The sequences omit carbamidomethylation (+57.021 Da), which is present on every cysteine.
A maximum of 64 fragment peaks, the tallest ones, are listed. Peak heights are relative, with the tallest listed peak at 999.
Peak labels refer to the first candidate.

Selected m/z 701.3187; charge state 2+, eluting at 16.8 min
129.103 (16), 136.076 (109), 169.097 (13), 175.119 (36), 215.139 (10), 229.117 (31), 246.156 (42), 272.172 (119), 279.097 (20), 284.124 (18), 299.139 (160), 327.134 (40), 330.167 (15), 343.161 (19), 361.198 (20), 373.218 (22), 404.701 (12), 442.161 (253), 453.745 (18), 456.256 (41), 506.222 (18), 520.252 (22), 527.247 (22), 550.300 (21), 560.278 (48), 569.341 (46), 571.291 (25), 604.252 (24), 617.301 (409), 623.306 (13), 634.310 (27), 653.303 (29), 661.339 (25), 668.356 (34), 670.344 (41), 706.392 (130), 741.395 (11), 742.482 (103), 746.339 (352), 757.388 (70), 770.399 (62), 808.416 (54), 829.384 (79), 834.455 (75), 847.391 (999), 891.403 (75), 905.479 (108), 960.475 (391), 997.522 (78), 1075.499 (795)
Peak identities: 175.12 [y(1)], 246.16 [y(2)], 560.28 [y(6)], 617.30 [y(7)], 746.34 [y(8)], 847.39 [y(9)], 960.48 [y(10)], 1075.50 [y(11)], 327.13 [b(2)], 442.16 [b(3)], 829.38 [y(9)-H2O], 299.14 [a(2)], 215.14 [internal IT], 229.12 [internal DI], 279.10 [internal YD], 330.17 [internal DIT], 136.08 [imm(Y)]
Best hit: YYDITEGGGAEAR
Certainty: secure
Runners-up: -
PTMs: none
Molecular formula: C60H88N16O23
Precursor error: +1.4 ppm
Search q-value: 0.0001
Species: Chlamydomonas reinhardtii
Neutral mass: 1400.623 Da

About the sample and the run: Species of origin: Chlamydomonas reinhardtii. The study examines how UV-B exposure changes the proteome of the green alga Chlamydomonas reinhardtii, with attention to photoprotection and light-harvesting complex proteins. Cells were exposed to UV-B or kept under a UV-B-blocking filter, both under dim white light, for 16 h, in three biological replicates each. The sample: material: cells, membrane-enriched pellet; treatment: control (UV-B blocked); time: 16 h; medium: High Salt Medium. The digestion used trypsin. Acquisition was done on Q Exactive HF.